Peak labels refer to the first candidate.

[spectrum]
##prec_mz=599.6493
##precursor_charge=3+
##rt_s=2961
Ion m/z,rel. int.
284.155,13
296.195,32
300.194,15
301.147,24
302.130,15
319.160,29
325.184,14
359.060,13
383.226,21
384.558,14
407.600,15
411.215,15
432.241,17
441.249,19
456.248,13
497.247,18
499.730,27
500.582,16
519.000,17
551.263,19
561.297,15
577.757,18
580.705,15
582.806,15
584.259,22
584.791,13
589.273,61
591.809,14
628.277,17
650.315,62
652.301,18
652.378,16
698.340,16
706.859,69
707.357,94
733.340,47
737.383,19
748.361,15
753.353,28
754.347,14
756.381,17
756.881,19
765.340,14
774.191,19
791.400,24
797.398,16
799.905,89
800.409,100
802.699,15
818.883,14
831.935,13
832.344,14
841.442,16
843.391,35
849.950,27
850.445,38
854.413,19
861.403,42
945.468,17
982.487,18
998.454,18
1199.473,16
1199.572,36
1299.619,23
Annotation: 319.160 y3 +N[Deamidated]GK; 432.241 y4 +L; 733.340 y6 +DW; 861.403 y7 +Q; 998.454 y8 +H; 499.730 y8++; 1299.619 y11 +TVT; 650.315 y11++; 706.859 y12++ +L; 756.381 y13++ +V; 799.905 y14++ +S; 797.398 b14++; 302.130 y3-NH3; 301.147 y5-NH3++; 843.391 y7-H2O; 698.340 y12-NH3++; 791.400 y14-NH3++; 707.357 y12++ M+1; 756.881 y13++ M+1; 800.409 y14++ M+1
Call: VVSVLTVTHQDWLN[Deamidated]GK - good, 95%
Chemical formula: C81H129N21O25
Monoisotopic mass: 1795.9468 Da
Precursor mass error: -11.6 ppm
Cleavages seen: 10 of 15
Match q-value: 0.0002
Neutral mass: 1795.926 Da
Residues the ladder does not order: T6-T8, D11-W12, G15-K16

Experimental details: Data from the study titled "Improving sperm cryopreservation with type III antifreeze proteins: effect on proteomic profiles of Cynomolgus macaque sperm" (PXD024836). The study asks how antifreeze protein III (AFP III) protects cynomolgus macaque sperm during cryopreservation. Sperm proteomes of three groups were compared: fresh sperm, sperm frozen-thawed without AFP III, and sperm frozen-thawed with 0.1 µg/ml AFP III. Conditions of this sample: organism: Macaca fascicularis; material: sperm. The peptides result from digestion with trypsin. The measurements were made on timsTOF Pro.